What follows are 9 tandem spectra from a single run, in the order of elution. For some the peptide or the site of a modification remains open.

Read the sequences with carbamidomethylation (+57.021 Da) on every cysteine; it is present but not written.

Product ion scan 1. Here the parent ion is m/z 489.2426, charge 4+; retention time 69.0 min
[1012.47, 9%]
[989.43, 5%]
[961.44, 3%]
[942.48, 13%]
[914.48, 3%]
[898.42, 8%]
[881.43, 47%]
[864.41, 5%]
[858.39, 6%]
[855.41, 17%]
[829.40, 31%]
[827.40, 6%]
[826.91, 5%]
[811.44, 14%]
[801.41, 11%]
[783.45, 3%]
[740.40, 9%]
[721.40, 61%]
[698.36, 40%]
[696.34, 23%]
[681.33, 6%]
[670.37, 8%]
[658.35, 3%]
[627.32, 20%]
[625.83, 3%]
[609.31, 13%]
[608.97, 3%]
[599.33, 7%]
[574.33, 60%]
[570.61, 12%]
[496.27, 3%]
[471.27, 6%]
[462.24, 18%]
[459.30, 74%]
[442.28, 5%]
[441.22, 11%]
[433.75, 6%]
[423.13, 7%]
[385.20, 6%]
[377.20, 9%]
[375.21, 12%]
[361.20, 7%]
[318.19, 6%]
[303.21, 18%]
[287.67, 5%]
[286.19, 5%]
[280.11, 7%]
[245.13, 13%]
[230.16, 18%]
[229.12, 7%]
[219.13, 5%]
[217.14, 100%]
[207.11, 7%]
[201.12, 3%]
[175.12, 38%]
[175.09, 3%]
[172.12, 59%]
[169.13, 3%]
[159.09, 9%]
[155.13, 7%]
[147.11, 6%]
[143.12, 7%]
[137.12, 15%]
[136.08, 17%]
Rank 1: MLGNGRLEAMCFDGVKR (high, 99%)
Error: +1.5 ppm
Matched intensity: 56%
Observed mass: 1952.941 Da
Marked peaks: 175.12 [y(1)] | 217.14 [a(2)] | 230.16 [y(4)²⁺] | 245.13 [b(2)] | 286.19 [y(2)-NH3] | 287.67 [y(5)²⁺] | 303.21 [y(2)] | 361.20 [y(6)²⁺] | 385.20 [GNGR internal] | 423.13 [CFD internal] | 441.22 [y(7)²⁺] | 442.28 [y(4)-NH3] | 459.30 [y(4)] | 570.61 [y(15)³⁺] | 574.33 [y(5)] | 721.40 [y(6)] | 826.91 [y(14)²⁺] | 827.40 [y(14)²⁺ M+1] | 855.41 [y(15)²⁺] | 864.41 [y(7)-NH3] | 881.43 [y(7)] | 914.48 [a(9)] | 942.48 [b(9)] | 1012.47 [y(8)]

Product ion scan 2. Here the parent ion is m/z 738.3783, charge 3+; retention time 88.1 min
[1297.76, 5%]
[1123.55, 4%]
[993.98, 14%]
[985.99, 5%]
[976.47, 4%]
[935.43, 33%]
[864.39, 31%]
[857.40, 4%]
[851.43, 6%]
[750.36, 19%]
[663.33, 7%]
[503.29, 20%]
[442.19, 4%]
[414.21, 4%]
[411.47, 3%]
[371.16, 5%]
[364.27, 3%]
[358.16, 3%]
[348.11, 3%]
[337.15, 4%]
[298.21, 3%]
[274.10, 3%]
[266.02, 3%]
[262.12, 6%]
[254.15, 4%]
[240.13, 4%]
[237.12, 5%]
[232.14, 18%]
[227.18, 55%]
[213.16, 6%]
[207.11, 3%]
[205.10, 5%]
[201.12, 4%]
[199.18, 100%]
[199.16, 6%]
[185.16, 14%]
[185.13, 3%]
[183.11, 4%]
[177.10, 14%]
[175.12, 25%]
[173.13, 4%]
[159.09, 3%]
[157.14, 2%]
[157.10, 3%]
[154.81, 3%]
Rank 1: LLASFFDRNTLANSCGTGIR (fairly high, 90%)
Error: +3.2 ppm
Matched intensity: 64%
Observed mass: 2212.113 Da
Marked peaks: 175.12 [y(1)] | 185.13 [LA internal] | 199.18 [a(2)] | 227.18 [b(2)] | 298.21 [b(3)] | 503.29 [y(5)] | 663.33 [y(6)] | 750.36 [y(7)] | 864.39 [y(8)] | 935.43 [y(9)] | 993.98 [y(18)²⁺]

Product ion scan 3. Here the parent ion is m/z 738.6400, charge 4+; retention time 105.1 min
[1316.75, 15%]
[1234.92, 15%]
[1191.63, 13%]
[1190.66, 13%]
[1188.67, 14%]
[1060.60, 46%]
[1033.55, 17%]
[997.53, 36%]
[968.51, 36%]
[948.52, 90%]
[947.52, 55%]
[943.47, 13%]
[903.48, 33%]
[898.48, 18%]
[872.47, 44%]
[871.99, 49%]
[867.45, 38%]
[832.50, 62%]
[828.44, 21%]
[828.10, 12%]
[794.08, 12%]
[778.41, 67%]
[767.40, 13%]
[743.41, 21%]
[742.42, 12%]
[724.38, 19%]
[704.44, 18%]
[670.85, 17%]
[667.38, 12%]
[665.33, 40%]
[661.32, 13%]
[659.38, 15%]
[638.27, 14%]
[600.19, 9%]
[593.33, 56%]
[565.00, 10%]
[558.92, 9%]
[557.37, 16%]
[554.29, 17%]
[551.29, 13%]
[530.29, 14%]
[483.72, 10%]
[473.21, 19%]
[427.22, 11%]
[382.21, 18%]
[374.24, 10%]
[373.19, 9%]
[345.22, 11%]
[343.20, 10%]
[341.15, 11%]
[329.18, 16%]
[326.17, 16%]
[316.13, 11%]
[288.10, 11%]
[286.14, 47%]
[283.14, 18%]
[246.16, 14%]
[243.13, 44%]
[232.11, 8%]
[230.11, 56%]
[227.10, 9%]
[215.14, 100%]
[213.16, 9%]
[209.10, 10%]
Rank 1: LETQVWEAHN(deam)PLTDKQIDQFLVVAR (low, 40%); else LETQ(deam)VWEAHNPLTDKQIDQFLVVAR (very low, 25%); else LETQVWEAHNPLTDKQIDQFLVVAR at M+1 (very low, 15%); else LETQVWEAHNPLTDKQ(deam)IDQFLVVAR (very low, 10%)
Observed mass: 2950.531 Da
Marked peaks (best match): 215.14 [a(2)] | 243.13 [b(2)] | 246.16 [y(2)] | 326.17 [b(3)-H2O] | 345.22 [y(3)] | 557.37 [y(5)] | 704.44 [y(6)] | 832.50 [y(7)] | 871.99 [y(15)²⁺] | 947.52 [y(8)] | 1033.55 [y(18)²⁺] | 1060.60 [y(9)] | 1188.67 [y(10)]

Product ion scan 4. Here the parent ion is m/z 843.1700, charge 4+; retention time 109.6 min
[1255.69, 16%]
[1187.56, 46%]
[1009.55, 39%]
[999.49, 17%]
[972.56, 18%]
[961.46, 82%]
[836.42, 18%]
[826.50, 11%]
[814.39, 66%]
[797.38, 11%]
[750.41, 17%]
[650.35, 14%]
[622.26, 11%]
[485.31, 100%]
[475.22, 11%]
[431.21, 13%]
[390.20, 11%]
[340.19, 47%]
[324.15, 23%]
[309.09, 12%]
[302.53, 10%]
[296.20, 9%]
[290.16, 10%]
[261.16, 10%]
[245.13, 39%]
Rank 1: HWLFTEFPELAPSQNQNHLKDWFLENK at M+1 (fairly high, 90%)
Matched intensity: 58%
Observed mass: 3368.651 Da (M+1 peak)
Marked peaks: 245.13 [FP internal] | 261.16 [y(2)] | 324.15 [b(2)] | 340.19 [PEL internal] | 390.20 [y(3)] | 475.22 [TEFP internal] | 650.35 [y(5)] | 814.39 [b(6)] | 836.42 [y(6)] | 961.46 [b(7)] | 999.49 [y(16)²⁺] | 1187.56 [b(9)]

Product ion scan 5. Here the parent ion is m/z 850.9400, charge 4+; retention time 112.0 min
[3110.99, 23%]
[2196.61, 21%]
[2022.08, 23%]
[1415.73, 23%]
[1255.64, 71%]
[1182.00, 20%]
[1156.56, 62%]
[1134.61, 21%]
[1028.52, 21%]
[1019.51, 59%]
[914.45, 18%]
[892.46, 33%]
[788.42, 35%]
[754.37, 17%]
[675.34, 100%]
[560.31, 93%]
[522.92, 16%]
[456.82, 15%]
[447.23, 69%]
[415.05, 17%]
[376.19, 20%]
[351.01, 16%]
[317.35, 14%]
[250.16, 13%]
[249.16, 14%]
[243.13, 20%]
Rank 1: ELYLSHNGIEVIEGLENNNKLTMLDIASNR at M+1 (fairly high, 85%)
Matched intensity: 57%
Observed mass: 3399.731 Da (M+1 peak)
Marked peaks: 243.13 [b(2)] | 376.19 [y(3)] | 447.23 [y(4)] | 560.31 [y(5)] | 675.34 [y(6)] | 788.42 [y(7)] | 914.45 [b(8)] | 1156.56 [b(10)] | 1255.64 [b(11)]

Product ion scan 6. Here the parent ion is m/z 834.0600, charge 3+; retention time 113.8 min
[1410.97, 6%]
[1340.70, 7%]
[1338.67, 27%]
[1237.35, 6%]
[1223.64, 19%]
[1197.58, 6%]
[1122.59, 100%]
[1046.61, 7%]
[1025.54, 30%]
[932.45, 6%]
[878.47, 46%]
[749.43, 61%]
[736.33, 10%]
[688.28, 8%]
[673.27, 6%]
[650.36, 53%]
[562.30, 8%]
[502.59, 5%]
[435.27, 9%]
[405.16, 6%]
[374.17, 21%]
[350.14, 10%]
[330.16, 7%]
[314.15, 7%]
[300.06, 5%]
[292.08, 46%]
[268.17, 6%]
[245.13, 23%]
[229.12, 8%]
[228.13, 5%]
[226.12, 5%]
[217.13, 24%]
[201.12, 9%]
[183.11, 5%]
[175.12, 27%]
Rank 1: MCINSVGNGDIDTPFEVSQFLR at M+1 (medium, 75%); else MCINSVGN(deam)GDIDTPFEVSQFLR (very low, 10%); else MCIN(deam)SVGNGDIDTPFEVSQFLR (very low, 5%)
Observed mass: 2499.158 Da (M+1 peak)
Marked peaks (best match): 175.12 [y(1)] | 201.12 [DI-CO internal] | 217.13 [PF-CO internal] | 228.13 [IN internal] | 229.12 [DI internal] | 245.13 [PF internal] | 292.08 [b(2)] | 330.16 [IDT internal] | 374.17 [PFE internal] | 405.16 [b(3)] | 435.27 [y(3)] | 650.36 [y(5)] | 688.28 [b(6)-NH3] | 749.43 [y(6)] | 878.47 [y(7)] | 1025.54 [y(8)] | 1122.59 [y(9)] | 1223.64 [y(10)] | 1338.67 [y(11)]

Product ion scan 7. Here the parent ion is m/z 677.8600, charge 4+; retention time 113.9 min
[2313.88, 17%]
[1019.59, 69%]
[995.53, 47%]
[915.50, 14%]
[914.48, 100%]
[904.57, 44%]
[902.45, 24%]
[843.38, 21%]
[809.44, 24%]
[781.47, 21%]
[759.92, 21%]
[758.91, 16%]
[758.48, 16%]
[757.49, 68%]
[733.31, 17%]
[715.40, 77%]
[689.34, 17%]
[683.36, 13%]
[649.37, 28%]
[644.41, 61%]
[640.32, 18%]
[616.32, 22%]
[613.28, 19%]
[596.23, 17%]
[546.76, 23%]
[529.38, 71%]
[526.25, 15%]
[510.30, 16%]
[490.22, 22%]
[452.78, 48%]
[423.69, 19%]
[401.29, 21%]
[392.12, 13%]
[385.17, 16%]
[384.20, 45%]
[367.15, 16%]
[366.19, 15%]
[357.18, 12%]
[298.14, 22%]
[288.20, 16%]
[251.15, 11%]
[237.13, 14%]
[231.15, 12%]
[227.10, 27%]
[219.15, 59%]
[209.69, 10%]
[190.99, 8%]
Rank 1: FVHSENQHLVSPEALDFLDKLLR at M+1 (fairly high, 90%)
Matched intensity: 59%
Observed mass: 2707.411 Da (M+1 peak)
Marked peaks: 219.15 [a(2)] | 227.10 [PE internal] | 237.13 [VH internal] | 251.15 [HL internal] | 288.20 [y(2)] | 298.14 [PEA internal] | 366.19 [b(3)-H2O] | 384.20 [b(3)] | 385.17 [SPEA internal] | 401.29 [y(3)] | 452.78 [y(7)²⁺] | 490.22 [b(8)²⁺] | 510.30 [y(8)²⁺] | 526.25 [PEALD internal] | 529.38 [y(4)] | 546.76 [b(9)²⁺] | 644.41 [y(5)] | 715.40 [y(12)²⁺] | 757.49 [y(6)] | 758.91 [y(13)²⁺] | 904.57 [y(7)] | 1019.59 [y(8)]

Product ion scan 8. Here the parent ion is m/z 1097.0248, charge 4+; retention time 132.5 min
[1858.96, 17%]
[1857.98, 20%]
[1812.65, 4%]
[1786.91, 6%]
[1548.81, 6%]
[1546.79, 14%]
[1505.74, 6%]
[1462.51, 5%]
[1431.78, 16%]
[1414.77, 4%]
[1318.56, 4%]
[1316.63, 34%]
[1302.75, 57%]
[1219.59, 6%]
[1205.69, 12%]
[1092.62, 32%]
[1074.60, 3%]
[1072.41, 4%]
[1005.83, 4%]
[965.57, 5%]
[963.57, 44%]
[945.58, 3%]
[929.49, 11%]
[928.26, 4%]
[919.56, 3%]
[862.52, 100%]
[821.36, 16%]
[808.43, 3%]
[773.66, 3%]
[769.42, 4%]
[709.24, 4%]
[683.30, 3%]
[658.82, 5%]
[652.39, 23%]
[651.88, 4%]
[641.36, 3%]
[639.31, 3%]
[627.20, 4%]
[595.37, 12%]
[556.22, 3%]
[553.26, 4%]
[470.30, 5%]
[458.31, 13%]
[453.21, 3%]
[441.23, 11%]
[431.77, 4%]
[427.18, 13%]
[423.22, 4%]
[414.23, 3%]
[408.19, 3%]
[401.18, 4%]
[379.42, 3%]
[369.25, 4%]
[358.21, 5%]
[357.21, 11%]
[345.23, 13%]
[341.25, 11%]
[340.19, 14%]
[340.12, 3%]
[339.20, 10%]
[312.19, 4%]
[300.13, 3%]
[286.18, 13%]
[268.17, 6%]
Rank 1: ALALTGNQGIEAAM(ox)DWLMEHEDDPDVDEPLETPLGHILGR (low, 45%); else ALALTGNQGIEAAMDWLM(ox)EHEDDPDVDEPLETPLGHILGR (low, 45%)
Observed mass: 4384.070 Da
Marked peaks (best match): 268.17 [PLG internal] | 286.18 [ALT internal] | 300.13 [GNQ internal] | 312.19 [TPL internal] | 340.19 [EPL internal] | 341.25 [a(4)] | 345.23 [y(3)] | 369.25 [b(4)] | 401.18 [TGNQ internal] | 427.18 [DPDV internal] | 431.77 [y(8)²⁺] | 441.23 [PLET internal] | 458.31 [y(4)] | 470.30 [b(5)] | 595.37 [y(5)] | 641.36 [b(7)] | 651.88 [y(12)²⁺] | 652.39 [y(6)] | 769.42 [b(8)] | 808.43 [b(9)-H2O] | 862.52 [y(8)] | 929.49 [y(17)²⁺] | 945.58 [y(9)-H2O] | 963.57 [y(9)] | 1074.60 [y(10)-H2O] | 1092.62 [y(10)] | 1205.69 [y(11)] | 1302.75 [y(12)] | 1414.77 [y(13)-NH3] | 1431.78 [y(13)] | 1546.79 [y(14)] | 1857.98 [y(17)]

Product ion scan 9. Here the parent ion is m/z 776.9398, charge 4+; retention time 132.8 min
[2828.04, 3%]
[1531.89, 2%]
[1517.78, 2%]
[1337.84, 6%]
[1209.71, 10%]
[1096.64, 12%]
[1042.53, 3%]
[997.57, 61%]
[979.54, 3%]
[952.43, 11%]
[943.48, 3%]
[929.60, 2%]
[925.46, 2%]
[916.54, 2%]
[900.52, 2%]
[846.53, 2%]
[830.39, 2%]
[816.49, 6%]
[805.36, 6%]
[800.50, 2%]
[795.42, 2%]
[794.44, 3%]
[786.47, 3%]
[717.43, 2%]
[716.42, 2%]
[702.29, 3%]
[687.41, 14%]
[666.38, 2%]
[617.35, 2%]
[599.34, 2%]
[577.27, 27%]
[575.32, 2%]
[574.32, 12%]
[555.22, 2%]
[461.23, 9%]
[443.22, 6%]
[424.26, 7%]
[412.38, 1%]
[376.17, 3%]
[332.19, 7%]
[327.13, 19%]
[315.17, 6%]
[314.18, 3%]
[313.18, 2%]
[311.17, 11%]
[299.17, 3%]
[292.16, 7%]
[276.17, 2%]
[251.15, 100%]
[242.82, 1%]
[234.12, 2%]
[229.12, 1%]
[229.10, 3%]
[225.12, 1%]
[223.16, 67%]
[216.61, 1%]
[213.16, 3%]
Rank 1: HLPNDPMFKLVAQLYKIVPNVLLEQGK (high, 99%)
Error: +1.4 ppm
Matched intensity: 88%
Observed mass: 3103.730 Da
Marked peaks: 213.16 [LV internal] | 223.16 [a(2)] | 229.10 [PM internal] | 251.15 [b(2)] | 276.17 [FK internal] | 292.16 [YK internal] | 299.17 [VAQ internal] | 311.17 [VPN internal] | 313.18 [AQL internal] | 314.18 [y(3)-H2O] | 315.17 [y(3)-NH3] | 327.13 [PND internal] | 332.19 [y(3)] | 376.17 [PMF internal] | 424.26 [IVPN internal] | 443.22 [y(4)-H2O] | 461.23 [y(4)] | 555.22 [PNDPM internal] | 574.32 [y(5)] | 577.27 [b(5)] | 617.35 [PMFKL internal] | 666.38 [PNVLLE internal] | 687.41 [y(6)] | 702.29 [PNDPMF internal] | 716.42 [PMFKLV internal] | 786.47 [y(7)] | 805.36 [b(7)] | 900.52 [y(8)] | 952.43 [b(8)] | 997.57 [y(9)] | 1096.64 [y(10)] | 1209.71 [y(11)]

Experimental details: The sample comes from Homo sapiens. Conditions of this sample: material: cultured cells; fraction: HILIC fraction 13. Digestion enzyme: trypsin. Method used for fragmentation: HCD.